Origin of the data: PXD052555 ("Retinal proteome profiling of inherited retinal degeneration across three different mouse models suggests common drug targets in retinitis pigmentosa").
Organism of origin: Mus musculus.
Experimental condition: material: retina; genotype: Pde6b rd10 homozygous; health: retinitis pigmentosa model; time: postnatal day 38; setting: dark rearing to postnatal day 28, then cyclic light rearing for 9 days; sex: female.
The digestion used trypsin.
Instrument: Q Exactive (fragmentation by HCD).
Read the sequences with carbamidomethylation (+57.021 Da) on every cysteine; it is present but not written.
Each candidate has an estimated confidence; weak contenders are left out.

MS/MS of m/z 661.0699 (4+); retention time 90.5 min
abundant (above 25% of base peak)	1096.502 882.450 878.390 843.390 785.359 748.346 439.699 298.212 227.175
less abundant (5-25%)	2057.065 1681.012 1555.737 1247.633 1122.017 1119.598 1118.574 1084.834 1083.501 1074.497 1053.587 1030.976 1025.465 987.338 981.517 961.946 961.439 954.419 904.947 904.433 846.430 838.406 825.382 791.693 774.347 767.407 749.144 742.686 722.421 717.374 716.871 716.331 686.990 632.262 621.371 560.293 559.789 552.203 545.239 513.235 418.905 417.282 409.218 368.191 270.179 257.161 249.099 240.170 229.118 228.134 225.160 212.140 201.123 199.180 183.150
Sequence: LGVEPSHDDCVSVQHVCTIVSFR
Conf.: high
Competing matches: none close
Formula: C112H177N33O37S2
Theoretical neutral mass: 2640.2425 Da
Mass error: +3.0 ppm
Share of listed intensity explained: 35%
Cleavages seen: 13 of 22
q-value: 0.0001
Protein's organism: Mus musculus
Neutral mass: 2640.250 Da
Order taken from the database: G2-V3, P5-S6, C10-V11, S12-Q14, I19-V20, S21-R23
Marked peaks: b3+ (270.179) | y3+ (409.218) | int PSHDD (552.203) | y9++ (559.789) | y5+ (621.371) | y17+++ (686.990) | y12++ (716.871) | y12++ isotope (717.374) | y6+ (722.421) | y19+++ (748.346) | y22+++ (843.390) | y14++ (846.430) | y7+ (882.450) | y16++ (961.439) | y16++ isotope (961.946) | y8+ (981.517) | y9+ (1118.574) | y19++ (1122.017)